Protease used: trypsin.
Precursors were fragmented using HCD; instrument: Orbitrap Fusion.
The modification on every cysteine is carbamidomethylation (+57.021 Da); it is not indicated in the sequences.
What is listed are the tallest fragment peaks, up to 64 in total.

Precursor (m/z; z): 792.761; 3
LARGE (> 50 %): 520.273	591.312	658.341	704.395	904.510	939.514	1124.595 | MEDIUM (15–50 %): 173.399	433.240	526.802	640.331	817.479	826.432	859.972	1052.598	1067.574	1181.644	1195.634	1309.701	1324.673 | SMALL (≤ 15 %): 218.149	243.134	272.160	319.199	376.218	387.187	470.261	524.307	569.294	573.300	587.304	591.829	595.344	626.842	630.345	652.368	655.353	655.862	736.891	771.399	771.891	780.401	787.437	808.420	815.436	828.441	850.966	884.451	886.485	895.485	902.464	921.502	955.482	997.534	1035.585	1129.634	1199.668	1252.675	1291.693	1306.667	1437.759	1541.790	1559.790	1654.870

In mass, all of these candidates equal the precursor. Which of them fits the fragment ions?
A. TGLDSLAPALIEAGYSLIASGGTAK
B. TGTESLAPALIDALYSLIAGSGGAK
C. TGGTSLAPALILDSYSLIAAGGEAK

Result: A, TGLDSLAPALIEAGYSLIASGGTAK.

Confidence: 99%
Peak annotations: 704.395 = y8; 591.312 = y7; 904.510 = y10; 1124.595 = y12; 939.514 = b10; 520.273 = y6; 658.341 = b7; 817.479 = y9; 1067.574 = y11; 1195.634 = y13; 1309.701 = b14; 1052.598 = b11; 1324.673 = y14; 640.331 = b7-H2O; 433.240 = y5; 826.432 = b9; 1181.644 = b12; 859.972 = y18 2+; 1541.790 = b16-H2O; 587.304 = b6; 524.307 = internal-PALIE; 387.187 = b4; 595.344 = internal-PALIEA; 569.294 = b6-H2O; 921.502 = b10-H2O; 1252.675 = b13; 1291.693 = b14-H2O; 272.160 = b3; 630.345 = a7; 895.485 = y19 2+; 243.134 = internal-IE; 376.218 = y4; 218.149 = y2; 573.300 = y7-H2O; 319.199 = y3; 1437.759 = y15; 1559.790 = b16; 1654.870 = b17-H2O; 1306.667 = y14-H2O; 808.420 = b9-H2O; 850.966 = y18-H2O 2+